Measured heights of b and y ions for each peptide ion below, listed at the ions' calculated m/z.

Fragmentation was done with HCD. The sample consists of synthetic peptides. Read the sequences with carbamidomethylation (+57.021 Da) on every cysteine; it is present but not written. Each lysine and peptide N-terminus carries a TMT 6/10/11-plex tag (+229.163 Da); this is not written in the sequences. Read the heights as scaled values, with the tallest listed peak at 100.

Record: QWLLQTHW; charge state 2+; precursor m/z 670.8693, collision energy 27
peak 205.097 4 = y1
peak 342.156 48 = y2
peak 358.229 11 = b1
peak 443.204 22 = y3
peak 544.308 9 = b2
peak 568.824 80 = b7 2+
peak 571.262 8 = y4
peak 657.392 33 = b3
peak 684.346 9 = y5
peak 770.476 43 = b4
peak 797.430 4 = y6
peak 898.535 66 = b5
peak 983.510 8 = y7
peak 999.582 100 = b6
peak 1136.641 5 = b7

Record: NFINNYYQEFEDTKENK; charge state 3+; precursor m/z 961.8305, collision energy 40
peak 344.213 91 = b1
peak 376.276 29 = y1
peak 488.813 6 = y4 2+
peak 490.319 29 = y2
peak 491.282 100 = b2
peak 539.337 43 = y5 2+
peak 596.851 8 = y6 2+
peak 604.366 48 = b3
peak 619.361 23 = y3
peak 661.372 5 = y7 2+
peak 718.409 51 = b4
peak 734.906 9 = y8 2+
peak 799.427 5 = y9 2+
peak 832.451 78 = b5
peak 863.457 4 = y10 2+
peak 944.988 5 = y11 2+
peak 976.619 8 = y4
peak 995.515 38 = b6
peak 1026.520 2 = y12 2+
peak 1077.667 17 = y5
peak 1083.541 2 = y13 2+
peak 1140.563 3 = y14 2+
peak 1158.578 16 = b7
peak 1192.694 10 = y6
peak 1270.639 3 = y16 2+
peak 1286.637 7 = b8
peak 1321.736 8 = y7
peak 1415.679 4 = b9
peak 1468.805 7 = y8
peak 1562.748 1 = b10
peak 1597.847 5 = y9
peak 1725.906 2 = y10

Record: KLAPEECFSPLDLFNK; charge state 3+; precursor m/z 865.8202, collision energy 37
peak 294.218 11 = b1 2+
peak 350.760 22 = b2 2+
peak 376.276 36 = y1
peak 386.278 53 = b3 2+
peak 434.805 5 = b4 2+
peak 490.319 63 = y2
peak 499.326 39 = b5 2+
peak 538.321 9 = y7 2+
peak 563.847 51 = b6 2+
peak 581.837 1 = y8 2+
peak 587.428 29 = b1
peak 637.387 64 = y3
peak 643.863 100 = b7 2+
peak 700.512 23 = b2
peak 717.397 32 = b8 2+
peak 750.471 44 = y4
peak 760.913 42 = b9 2+
peak 771.549 43 = b3
peak 809.439 2 = b10 2+
peak 865.498 41 = y5
peak 865.981 3 = b11 2+
peak 923.495 12 = b12 2+
peak 978.582 11 = y6
peak 980.037 1 = b13 2+
peak 997.645 7 = b5
peak 1075.635 40 = y7
peak 1126.687 10 = b6
peak 1162.667 13 = y8
peak 1286.718 6 = b7
peak 1309.735 3 = y9
peak 1433.786 4 = b8
peak 1469.766 1 = y10
peak 1520.818 6 = b9
peak 1824.904 1 = y13

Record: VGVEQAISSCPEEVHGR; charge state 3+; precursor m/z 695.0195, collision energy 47
peak 175.119 21 = y1
peak 185.103 2 = y3 2+
peak 232.140 20 = y2
peak 329.239 25 = b1
peak 369.199 20 = y3
peak 386.260 58 = b2
peak 412.206 3 = y7 2+
peak 468.268 18 = y4
peak 485.328 100 = b3
peak 597.310 18 = y5
peak 614.371 97 = b4
peak 726.353 8 = y6
peak 742.430 78 = b5
peak 813.467 36 = b6
peak 823.406 29 = y7
peak 926.551 4 = b7
peak 983.436 4 = y8
peak 1013.583 1 = b8
peak 1070.468 4 = y9
peak 1157.500 6 = y10